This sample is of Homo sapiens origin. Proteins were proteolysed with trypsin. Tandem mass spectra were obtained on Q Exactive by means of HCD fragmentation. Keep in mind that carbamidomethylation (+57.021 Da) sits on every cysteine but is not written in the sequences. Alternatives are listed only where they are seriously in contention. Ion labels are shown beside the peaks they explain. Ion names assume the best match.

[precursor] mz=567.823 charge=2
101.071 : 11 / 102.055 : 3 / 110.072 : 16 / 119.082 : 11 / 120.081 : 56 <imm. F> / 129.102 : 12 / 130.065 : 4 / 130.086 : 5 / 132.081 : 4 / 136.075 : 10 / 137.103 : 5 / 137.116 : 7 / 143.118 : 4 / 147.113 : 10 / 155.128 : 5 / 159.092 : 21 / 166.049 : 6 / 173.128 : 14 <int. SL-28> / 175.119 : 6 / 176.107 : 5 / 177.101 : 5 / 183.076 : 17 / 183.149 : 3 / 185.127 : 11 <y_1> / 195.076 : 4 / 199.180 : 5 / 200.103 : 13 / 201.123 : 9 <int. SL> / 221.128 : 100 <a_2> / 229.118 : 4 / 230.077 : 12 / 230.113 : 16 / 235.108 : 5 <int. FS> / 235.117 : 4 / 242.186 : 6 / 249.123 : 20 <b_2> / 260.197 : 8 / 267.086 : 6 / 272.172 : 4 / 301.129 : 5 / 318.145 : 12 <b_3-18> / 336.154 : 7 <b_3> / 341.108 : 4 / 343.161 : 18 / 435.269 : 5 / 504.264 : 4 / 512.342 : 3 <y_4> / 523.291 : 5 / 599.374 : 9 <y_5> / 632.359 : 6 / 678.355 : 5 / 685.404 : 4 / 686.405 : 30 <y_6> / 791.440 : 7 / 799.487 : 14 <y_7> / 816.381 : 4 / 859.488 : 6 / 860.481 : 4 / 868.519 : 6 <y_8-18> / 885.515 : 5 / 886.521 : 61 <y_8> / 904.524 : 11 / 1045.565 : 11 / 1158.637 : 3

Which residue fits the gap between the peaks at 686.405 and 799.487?
The gap amounts to 113.082; the matching residue is leucine or isoleucine (L/I) at residue mass 113.084.

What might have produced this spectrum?
TFSLSSTLLR[+10.0083]
How sure: high

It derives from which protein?
Zinc finger protein 48 (ZNF48, Q96MX3), residues 367 to 376.

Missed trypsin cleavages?
Missed sites: 0.